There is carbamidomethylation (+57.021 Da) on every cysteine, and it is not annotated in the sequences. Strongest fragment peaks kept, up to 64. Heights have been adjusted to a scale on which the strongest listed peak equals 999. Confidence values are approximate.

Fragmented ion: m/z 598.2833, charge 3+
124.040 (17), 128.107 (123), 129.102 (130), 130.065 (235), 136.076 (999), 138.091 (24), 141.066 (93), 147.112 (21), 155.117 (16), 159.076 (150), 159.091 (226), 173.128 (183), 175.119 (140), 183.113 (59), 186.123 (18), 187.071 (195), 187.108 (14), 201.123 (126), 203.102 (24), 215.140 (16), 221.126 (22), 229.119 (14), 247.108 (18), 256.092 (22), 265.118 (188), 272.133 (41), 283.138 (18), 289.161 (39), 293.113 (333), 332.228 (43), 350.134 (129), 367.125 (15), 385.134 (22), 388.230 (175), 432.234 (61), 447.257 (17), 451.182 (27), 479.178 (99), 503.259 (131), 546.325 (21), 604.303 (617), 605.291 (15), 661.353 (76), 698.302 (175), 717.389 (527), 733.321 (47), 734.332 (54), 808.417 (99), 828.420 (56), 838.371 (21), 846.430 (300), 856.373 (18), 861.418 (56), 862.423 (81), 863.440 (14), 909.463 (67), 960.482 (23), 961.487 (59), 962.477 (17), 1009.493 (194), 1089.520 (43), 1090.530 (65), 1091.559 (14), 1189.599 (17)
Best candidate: RHMGTDWTFDVDGKK (confidence 90%)
Modified residues: none
Chemical formula: C78H117N23O24S
Precursor mass error: -4.6 ppm
Share of listed intensity explained: 13%
Observed mass: 1791.828 Da
Residues the ladder does not order: R1-D6, G13-K14
Identified fragments: 129.102 y1-H2O; 147.112 y1; 159.091 immonium W; 283.138 b5-H2O^2; 332.228 y3; 447.257 y4; 546.325 y5; 661.353 y6; 698.302 b6; 808.417 y7; 909.463 y8
Further peaks fit a co-eluting peptide: GEYEITDVNR [z=2] - 175.119 y1; 187.071 b2; 289.161 y2; 350.134 b3; 388.230 y3; 479.178 b4; 503.259 y4; 604.303 y5; 717.389 y6; 846.430 y7; 1009.493 y8

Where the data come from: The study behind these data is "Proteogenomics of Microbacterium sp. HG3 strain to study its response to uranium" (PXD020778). The sample was sourced from Microbacterium sp. The proteins had been digested by trypsin. Recorded on Q Exactive HF.